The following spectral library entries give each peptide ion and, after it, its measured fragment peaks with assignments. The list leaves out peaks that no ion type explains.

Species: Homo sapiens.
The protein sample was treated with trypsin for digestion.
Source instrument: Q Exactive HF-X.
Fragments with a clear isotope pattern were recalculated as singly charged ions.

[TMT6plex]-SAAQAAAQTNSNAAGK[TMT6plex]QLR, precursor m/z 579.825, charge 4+
101.071, int 19 = imm. Q
115.087, int 5 = int AA-28
143.082, int 5 = int AA
158.093, int 5 = y1-17
175.119, int 27 = y1
200.103, int 7 = int AQ
230.171, int 35 = whole tag
388.240, int 17 = b2
415.775, int 4 = y5(2+)
459.277, int 45 = b3
587.336, int 100 = b4
658.374, int 67 = b5
729.411, int 27 = b6
800.449, int 8 = b7
901.580, int 11 = y6
972.618, int 12 = y7
1086.661, int 13 = y8
1270.709, int 6 = y10-17
1287.736, int 35 = y10
1371.757, int 7 = y11-17
1388.785, int 48 = y11
1499.815, int 18 = y12-17
1516.848, int 22 = y12
1570.856, int 13 = y13-17
1587.881, int 21 = y13
Assignment confidence: 99%